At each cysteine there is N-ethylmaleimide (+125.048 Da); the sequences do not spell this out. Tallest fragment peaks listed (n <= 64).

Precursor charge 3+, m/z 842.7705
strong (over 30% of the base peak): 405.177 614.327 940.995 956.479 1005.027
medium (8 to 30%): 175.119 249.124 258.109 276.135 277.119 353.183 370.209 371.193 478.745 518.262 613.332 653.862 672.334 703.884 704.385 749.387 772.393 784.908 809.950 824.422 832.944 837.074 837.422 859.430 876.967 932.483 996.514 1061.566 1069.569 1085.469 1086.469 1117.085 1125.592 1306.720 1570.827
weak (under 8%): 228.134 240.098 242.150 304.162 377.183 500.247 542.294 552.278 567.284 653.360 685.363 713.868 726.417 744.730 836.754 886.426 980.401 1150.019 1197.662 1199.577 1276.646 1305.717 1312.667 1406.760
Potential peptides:
  FEQLQQAIAANDKLPSSAPGTPSR - 99%
Modifications: none | Formula: C109H176N32O37 | Error: +0.9 ppm | Share of listed intensity explained: 67% | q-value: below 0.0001 | Source protein: Patj homolog (Patj, Q9NB04) | Protein positions: 408-431 | Precursor neutral mass: 2525.290 Da
Identified fragments:
175.119: y(1)
240.098: internal EQ-H2O
242.150: internal QL
249.124: a(2)
258.109: internal EQ
277.119: b(2)
353.183: internal PGTP
370.209: internal QLQ
371.193: internal EQL
377.183: a(3)
405.177: b(3)
478.745: y(10)++
500.247: b(4)-H2O
518.262: b(4)
614.327: y(6)
685.363: y(7)
713.868: y(14)++
749.387: y(15)++
772.393: y(8)
784.908: y(16)++
859.430: y(9)
876.967: y(18)++
932.483: y(19)-NH3++
940.995: y(19)++
956.479: y(10)
996.514: b(19)-H2O++
1005.027: y(20)++
1061.566: y(21)++
1069.569: y(11)
1117.085: y(22)-NH3++
1125.592: y(22)++
1197.662: y(12)
1570.827: b(14)

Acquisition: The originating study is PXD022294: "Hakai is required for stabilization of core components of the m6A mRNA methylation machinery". Sample organism: Drosophila melanogaster. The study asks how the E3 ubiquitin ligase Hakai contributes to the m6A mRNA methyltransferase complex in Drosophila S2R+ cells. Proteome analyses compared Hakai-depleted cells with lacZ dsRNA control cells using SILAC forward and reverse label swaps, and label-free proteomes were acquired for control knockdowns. The sample: strain: S2R+; material: cells; genotype: control knockdown (lacZ dsRNA). The proteins had been digested by trypsin. Acquisition: HCD on Q Exactive Plus.